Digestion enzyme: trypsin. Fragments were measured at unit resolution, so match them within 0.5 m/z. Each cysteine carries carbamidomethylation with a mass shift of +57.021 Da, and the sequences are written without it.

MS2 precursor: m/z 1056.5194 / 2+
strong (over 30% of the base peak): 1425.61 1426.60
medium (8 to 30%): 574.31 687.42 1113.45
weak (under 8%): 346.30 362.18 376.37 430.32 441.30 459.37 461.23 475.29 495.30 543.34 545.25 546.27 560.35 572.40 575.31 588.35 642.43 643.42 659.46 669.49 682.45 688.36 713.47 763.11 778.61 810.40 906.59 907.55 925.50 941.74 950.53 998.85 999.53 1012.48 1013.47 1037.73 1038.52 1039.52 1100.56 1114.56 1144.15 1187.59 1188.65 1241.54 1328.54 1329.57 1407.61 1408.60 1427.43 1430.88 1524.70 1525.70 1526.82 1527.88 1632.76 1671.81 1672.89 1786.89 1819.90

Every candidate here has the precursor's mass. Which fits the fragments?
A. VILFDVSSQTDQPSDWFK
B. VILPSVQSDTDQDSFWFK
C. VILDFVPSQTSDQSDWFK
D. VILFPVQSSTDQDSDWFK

C; VILDFVPSQTSDQSDWFK. The b and y ion matches total 13 for A, 4 for B, 22 for C and 8 for D.

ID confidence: confident, 99%
Peak assignments: b5 588.35; a6 659.46; b6 687.42; b6 13C 688.36; y12(2+) 713.47; y13(2+) 763.11; y6 810.40; y7 925.50; y16(2+) 950.53; b9 999.53; y8 1012.48; y8 13C 1013.47; b10 1100.56; y9 1113.45; y9 13C 1114.56; b11 1187.59; y11 1328.54; y11 13C 1329.57; y12-18 1407.61; y12 1425.61; y12 13C 1426.60; y13 1524.70; y13 13C 1525.70; b15 1632.76